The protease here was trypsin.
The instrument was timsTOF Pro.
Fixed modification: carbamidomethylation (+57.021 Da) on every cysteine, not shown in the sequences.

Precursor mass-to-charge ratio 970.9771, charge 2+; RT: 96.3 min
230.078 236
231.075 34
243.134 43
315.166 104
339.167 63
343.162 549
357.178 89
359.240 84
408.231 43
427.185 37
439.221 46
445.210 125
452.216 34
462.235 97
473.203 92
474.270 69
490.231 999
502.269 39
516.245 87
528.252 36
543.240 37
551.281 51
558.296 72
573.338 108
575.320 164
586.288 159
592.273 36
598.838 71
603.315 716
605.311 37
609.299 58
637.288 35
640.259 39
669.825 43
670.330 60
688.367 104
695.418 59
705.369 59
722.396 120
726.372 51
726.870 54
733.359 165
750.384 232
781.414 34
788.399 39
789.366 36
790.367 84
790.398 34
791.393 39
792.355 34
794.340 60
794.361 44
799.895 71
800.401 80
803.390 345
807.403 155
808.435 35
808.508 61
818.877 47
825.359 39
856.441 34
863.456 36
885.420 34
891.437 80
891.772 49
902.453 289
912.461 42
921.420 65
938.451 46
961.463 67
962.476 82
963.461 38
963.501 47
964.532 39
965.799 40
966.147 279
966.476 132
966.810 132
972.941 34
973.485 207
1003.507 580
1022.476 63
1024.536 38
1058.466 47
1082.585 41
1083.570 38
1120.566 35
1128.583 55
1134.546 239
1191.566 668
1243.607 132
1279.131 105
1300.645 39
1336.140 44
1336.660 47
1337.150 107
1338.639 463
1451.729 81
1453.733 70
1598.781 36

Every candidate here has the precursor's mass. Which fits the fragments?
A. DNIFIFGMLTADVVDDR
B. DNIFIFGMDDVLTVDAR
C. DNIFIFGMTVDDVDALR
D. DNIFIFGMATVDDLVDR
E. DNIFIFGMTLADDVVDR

C, that is, DNIFIFGMTVDDVDALR. Matched ions (b and y): 18 for A, 17 for B, 23 for C, 17 for D and 19 for E.

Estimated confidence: very high
Assignments: 230.078 (b2), 315.166 (a3), 343.162 (b3), 359.240 (y3), 408.231 (internal-FIF), 462.235 (a4), 473.203 (b4-17), 474.270 (y4), 490.231 (b4), 573.338 (y5), 575.320 (a5), 586.288 (b5-17), 603.315 (b5), 669.825 (y12(2+)), 670.330 (y12(2+) iso1), 688.367 (y6), 726.372 (y13(2+)), 726.870 (y13(2+) iso1), 733.359 (b6-17), 750.384 (b6), 791.393 (y14-17(2+)), 799.895 (y14(2+)), 800.401 (y14(2+) iso1), 803.390 (y7), 807.403 (b7), 856.441 (y15(2+)), 902.453 (y8), 921.420 (b8-17), 938.451 (b8), 1003.507 (y9), 1022.476 (b9-17), 1134.546 (y10), 1191.566 (y11), 1338.639 (y12), 1451.729 (y13), 1598.781 (y14)